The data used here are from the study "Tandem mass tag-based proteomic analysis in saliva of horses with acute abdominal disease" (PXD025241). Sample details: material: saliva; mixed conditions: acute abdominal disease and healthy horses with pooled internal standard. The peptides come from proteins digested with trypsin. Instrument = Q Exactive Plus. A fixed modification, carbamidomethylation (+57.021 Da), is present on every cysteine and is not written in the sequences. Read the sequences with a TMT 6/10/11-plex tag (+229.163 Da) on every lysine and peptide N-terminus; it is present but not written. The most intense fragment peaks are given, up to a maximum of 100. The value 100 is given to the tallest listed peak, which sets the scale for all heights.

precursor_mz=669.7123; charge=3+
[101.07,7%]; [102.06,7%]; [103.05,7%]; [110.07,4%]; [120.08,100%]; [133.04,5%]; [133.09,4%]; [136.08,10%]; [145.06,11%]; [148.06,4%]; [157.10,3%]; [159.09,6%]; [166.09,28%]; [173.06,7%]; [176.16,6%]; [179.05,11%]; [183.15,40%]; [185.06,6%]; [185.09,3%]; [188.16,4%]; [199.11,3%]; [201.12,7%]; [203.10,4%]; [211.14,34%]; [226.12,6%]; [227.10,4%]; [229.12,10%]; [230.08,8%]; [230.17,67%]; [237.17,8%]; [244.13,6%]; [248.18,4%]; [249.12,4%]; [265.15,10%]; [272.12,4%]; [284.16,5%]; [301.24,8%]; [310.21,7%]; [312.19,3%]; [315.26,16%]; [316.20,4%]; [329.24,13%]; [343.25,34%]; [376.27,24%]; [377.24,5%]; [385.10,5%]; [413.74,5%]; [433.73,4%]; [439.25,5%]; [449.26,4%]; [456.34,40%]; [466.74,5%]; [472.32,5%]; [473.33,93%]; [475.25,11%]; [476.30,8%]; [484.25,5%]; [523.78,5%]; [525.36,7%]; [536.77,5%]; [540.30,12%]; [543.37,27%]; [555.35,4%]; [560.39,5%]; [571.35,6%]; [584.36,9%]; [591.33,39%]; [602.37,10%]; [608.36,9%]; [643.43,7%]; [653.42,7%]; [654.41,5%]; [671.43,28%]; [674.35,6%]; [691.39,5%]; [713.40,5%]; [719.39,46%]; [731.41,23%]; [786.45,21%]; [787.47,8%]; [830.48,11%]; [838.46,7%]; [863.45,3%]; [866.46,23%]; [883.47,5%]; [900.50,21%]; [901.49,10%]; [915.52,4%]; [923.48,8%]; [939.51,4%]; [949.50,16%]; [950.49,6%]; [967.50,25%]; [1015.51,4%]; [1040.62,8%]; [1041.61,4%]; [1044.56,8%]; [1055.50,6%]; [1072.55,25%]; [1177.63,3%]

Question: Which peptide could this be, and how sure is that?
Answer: VFDQFTPLVEEPK, probability 0.99

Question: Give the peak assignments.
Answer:
y1	376.27
y2	473.33
y2^2+	237.17
y3	602.37
y4	731.41
y5	830.48
y7	1040.62
b1	329.24
b2	476.30
b3	591.33
b4	719.39
b5	866.46
b6	967.50
b8	1177.63
y3-H2O	584.36
y4-H2O	713.40
b6-H2O	949.50
b6-NH3	950.49
a1	301.24
a4	691.39
a5	838.46
a6	939.51
int(PLV)	310.21
int(TPL)	312.19
int(PLVE)	439.25
imm. Q	101.07
imm. E	102.06
imm. F	120.08
cleaved tag	230.17

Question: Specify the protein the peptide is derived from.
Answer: Albumin (ALB, P35747), residues 396 to 408.

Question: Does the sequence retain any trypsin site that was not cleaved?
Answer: None.

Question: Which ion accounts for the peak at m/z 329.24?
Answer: Identity of m/z 329.24: b1 - the first residue (V), charge 1+.